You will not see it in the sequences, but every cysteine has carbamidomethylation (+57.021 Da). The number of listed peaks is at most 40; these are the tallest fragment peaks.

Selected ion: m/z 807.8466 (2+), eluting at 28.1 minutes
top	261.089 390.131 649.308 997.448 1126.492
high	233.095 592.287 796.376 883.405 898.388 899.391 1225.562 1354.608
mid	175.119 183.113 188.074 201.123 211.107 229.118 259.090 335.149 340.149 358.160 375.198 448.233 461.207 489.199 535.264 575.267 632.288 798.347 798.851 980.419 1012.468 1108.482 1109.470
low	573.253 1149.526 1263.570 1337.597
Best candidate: MEEVENSFGGSICR
Match probability: 0.99
PTMs: only the fixed ones; Molecular formula: C65H103N19O25S2; Monoisotopic mass: 1613.6814 Da; Backbone bonds with an ion: 12 of 13; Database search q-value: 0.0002; Order taken from the database: M1-E2
Peak assignments: 175.119 is y1+, 183.113 is internal SI-H2O, 201.123 is internal SI, 211.107 is internal EV-H2O, 229.118 is internal EV, 233.095 is a2+, 259.090 is internal EE, 261.089 is b2+, 335.149 is y2+, 340.149 is internal EEV-H2O, 358.160 is internal EEV, 390.131 is b3+, 448.233 is y3+, 461.207 is a4+, 489.199 is b4+, 535.264 is y4+, 592.287 is y5+, 649.308 is y6+, 796.376 is y7+, 883.405 is y8+, 980.419 is y9-NH3+, 997.448 is y9+, 1108.482 is y10-H2O+, 1109.470 is y10-NH3+, 1126.492 is y10+, 1225.562 is y11+, 1354.608 is y12+

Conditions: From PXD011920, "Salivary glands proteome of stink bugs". The sample: material: salivary glands (mature females); extract: soluble protein, trypsin digest. Protease used: trypsin. MS/MS acquired on Q Exactive Plus.